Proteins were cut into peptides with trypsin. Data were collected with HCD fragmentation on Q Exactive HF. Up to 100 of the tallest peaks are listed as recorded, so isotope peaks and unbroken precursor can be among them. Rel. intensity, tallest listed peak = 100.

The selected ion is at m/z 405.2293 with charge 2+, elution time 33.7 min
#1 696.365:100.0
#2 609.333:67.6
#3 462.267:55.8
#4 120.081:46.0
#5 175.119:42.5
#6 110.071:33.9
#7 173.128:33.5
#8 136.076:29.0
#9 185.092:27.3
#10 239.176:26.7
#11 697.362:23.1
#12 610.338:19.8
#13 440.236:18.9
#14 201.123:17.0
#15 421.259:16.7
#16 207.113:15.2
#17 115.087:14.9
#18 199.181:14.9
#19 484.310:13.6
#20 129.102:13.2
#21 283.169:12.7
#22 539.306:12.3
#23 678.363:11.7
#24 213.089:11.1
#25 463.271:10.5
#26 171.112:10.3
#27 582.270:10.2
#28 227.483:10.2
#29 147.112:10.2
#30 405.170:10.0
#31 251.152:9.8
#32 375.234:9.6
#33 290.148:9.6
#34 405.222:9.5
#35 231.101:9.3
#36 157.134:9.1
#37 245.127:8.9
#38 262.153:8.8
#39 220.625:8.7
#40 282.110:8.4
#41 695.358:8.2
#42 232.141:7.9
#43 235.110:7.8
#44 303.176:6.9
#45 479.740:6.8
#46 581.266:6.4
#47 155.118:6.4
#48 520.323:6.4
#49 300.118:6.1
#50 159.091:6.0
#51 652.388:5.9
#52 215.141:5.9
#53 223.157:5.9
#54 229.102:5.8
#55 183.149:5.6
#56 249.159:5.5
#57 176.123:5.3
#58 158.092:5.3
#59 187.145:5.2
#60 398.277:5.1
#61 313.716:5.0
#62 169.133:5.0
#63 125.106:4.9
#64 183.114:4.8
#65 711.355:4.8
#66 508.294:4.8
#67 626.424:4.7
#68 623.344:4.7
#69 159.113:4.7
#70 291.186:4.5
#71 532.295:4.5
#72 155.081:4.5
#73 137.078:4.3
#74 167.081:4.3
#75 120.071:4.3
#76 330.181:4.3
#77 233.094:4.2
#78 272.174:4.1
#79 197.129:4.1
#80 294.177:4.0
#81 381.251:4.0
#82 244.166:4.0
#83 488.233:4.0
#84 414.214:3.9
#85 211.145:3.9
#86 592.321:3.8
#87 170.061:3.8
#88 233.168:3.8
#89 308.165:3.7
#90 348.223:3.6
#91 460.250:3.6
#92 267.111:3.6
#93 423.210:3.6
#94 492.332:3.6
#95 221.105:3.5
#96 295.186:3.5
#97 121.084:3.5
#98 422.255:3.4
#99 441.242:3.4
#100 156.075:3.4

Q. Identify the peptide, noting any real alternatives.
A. LSFSLSR (99%)

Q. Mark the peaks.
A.
120.081  imm. F
121.084  imm. F M+1
158.092  y1-NH3+
173.128  a2+
175.119  y1+
176.123  y1+ M+1
183.114  b2-H2O+
201.123  b2+
245.127  y2-NH3+
262.153  y2+
330.181  b3-H2O+
375.234  y3+
462.267  y4+
463.271  y4+ M+1
609.333  y5+
610.338  y5+ M+1
678.363  y6-H2O+
696.365  y6+

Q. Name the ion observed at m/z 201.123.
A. The peak at m/z 201.123 comes from b2+, that is, the first 2 residues (LS), charge 1+.

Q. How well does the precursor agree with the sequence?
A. Error -0.3 ppm vs. calculated m/z 405.2294.

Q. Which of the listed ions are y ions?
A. y1, y2, y3, y4, y5 and y6.

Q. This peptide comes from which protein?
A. Large ribosomal subunit protein mL43 (MRPL43, Q95KE5), residues 29 to 35.